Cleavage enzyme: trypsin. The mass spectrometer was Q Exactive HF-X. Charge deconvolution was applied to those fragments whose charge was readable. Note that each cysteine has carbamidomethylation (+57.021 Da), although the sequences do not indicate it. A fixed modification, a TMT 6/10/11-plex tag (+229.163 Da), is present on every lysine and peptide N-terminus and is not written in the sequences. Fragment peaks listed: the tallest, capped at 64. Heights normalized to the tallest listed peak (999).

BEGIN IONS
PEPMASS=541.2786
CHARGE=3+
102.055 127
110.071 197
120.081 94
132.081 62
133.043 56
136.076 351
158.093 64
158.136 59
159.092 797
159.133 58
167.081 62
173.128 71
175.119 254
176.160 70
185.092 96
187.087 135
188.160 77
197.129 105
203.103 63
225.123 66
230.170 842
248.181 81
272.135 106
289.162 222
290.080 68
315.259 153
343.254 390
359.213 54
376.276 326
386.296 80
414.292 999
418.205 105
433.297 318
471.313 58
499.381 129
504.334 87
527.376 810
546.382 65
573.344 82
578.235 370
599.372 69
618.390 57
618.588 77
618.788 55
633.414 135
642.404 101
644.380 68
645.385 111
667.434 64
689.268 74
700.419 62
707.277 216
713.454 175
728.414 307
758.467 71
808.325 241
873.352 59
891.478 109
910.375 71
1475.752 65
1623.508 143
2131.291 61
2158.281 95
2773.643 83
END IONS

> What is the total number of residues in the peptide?
It contains 11 residues.

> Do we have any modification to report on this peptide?
No, none to report.

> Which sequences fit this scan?
IAIWTTECENR, near certain, 99%

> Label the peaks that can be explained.
- 102.055: imm E
- 133.043: imm C(cam)
- 158.093: y1-NH3
- 159.092: imm W
- 175.119: y1
- 185.092: int. TT-H2O
- 203.103: int. TT
- 230.170: tag ion
- 272.135: y2-NH3
- 289.162: y2
- 290.080: int. EC
- 315.259: a1
- 343.254: b1
- 386.296: a2
- 414.292: b2
- 418.205: y3
- 499.381: a3
- 527.376: b3
- 578.235: y4
- 689.268: y5-H2O
- 707.277: y5
- 713.454: b4
- 808.325: y6

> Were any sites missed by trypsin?
Missed cleavages: none.